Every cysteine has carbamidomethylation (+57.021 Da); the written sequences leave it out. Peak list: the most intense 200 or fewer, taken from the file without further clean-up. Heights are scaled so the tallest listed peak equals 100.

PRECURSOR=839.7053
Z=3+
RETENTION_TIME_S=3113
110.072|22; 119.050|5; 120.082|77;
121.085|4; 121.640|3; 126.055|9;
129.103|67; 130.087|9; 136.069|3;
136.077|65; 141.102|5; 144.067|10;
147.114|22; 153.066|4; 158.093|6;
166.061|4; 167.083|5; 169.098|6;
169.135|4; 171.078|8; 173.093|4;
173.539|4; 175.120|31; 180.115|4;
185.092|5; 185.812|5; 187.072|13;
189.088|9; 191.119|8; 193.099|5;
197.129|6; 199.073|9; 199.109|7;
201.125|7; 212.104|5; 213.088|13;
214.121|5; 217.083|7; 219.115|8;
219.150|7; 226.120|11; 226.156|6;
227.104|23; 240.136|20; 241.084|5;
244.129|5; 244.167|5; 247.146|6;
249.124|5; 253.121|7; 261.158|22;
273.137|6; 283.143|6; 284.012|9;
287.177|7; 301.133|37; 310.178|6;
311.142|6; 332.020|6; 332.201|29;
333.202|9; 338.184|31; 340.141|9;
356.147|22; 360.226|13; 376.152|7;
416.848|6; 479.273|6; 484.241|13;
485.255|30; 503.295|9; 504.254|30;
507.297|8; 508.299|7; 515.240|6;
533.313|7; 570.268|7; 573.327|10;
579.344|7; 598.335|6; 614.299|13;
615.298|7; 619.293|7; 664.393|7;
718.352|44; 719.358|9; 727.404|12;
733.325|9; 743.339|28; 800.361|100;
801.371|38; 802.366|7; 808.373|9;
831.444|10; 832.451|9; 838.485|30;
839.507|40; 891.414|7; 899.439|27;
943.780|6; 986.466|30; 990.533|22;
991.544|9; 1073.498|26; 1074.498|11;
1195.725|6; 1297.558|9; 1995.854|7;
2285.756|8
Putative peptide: HYTVSYGTDSGEFSSVGEEFYR [almost certain, 99%]
Modifications: none; Calculated mass: 2516.0768 Da; Matched intensity: 46%; Cleavages seen: 12 of 21; From protein: Spartin (SPART, Q8N0X7); Protein positions: 182-203; Precursor neutral mass: 2516.094 Da; Residues the ladder does not order: H1-Y2, T3-G7, T8-E12
Fragment ions:
mz,ion
110.072,Imm-H
120.082,Imm-F
121.085,Imm-F M+1
136.077,Imm-Y
158.093,y1-NH3
175.120,y1
187.072,int. GE
189.088,int. TD-CO
199.073,int. TD-H2O
201.125,int. TV
217.083,int. TD
226.120,int. SVG-H2O
244.129,int. SVG
273.137,a2
301.133,b2
311.142,int. FY
338.184,y2
485.255,y3
570.268,b5-H2O
614.299,y4
615.298,y4 M+1
733.325,b6-H2O
743.339,y5
800.361,y6
801.371,y6 M+1
808.373,b7
891.414,b8-H2O
899.439,y7
986.466,y8
1073.498,y9
1074.498,y9 M+1
1297.558,b12

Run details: Taxonomy: Homo sapiens. These are HCD spectra.